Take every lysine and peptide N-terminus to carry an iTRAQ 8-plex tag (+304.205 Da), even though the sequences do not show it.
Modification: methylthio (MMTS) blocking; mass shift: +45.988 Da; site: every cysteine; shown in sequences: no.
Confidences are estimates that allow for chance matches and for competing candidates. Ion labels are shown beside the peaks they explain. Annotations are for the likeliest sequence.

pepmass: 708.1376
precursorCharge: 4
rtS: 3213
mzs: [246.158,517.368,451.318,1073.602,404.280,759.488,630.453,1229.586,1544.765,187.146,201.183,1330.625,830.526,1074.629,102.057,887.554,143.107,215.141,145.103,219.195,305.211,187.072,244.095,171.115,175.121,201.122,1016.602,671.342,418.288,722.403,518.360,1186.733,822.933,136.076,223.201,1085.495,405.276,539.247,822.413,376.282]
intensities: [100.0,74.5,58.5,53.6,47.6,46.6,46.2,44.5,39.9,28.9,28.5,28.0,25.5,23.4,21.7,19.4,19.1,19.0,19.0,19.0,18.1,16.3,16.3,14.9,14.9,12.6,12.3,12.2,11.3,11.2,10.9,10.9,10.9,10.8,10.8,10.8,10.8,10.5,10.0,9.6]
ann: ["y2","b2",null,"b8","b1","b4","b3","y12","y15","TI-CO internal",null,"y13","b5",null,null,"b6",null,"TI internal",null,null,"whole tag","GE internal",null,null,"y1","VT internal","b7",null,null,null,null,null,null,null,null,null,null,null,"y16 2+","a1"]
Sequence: VLLEAGEGLVTITPTTGSDGRPDAR
Certainty: very strong, 99%
Modified residues: only the fixed ones
Formula: C114[13C]7H205N34[15N]O42
Calculated monoisotopic mass: 2828.5187 Da
Precursor error: +0.9 ppm
Share of listed intensity explained: 66%
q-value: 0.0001
From protein: Dipeptidyl peptidase 3 (DPP3, Q9NY33)

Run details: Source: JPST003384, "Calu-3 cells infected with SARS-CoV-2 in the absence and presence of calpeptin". Sample from Homo sapiens. Sample details: strain: Calu-3; material: cells. enzyme=trypsin. The instrument in this experiment was TripleTOF 5600.